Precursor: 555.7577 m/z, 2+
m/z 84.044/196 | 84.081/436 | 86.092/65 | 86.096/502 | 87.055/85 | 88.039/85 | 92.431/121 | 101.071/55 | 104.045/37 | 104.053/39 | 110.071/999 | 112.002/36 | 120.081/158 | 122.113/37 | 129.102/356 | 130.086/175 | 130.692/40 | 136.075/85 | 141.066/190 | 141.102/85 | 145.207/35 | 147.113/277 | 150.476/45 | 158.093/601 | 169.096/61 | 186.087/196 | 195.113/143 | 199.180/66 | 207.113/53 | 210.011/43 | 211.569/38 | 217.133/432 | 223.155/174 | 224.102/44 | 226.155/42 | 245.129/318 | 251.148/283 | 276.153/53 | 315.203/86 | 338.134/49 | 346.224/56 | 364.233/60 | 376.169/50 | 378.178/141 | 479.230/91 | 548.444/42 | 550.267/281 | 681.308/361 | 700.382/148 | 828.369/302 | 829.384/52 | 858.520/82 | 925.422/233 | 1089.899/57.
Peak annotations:
147.113,y1
378.178,y3
479.230,y4
550.267,y5
681.308,y6
828.369,y7
925.422,y8
186.087,b2
129.102,y1-H2O
130.086,y1-NH3
87.055,a1
158.093,a2
376.169,int. PFM
84.081,Imm-K-NH3
104.053,Imm-M
120.081,Imm-F
Candidate peptides:
#1 NAPFMATC[Carbamidomethyl]AK: 0.99
Error: +1.0 ppm; Bond coverage: 7 of 9; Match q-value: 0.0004; Source protein: 3-deoxy-manno-octulosonate cytidylyltransferase (kdsB, O25016); Protein positions: 113-122

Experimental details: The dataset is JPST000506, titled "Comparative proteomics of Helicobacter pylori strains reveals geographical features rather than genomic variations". Experimental condition: organism: Helicobacter pylori. Digestion was done with trypsin.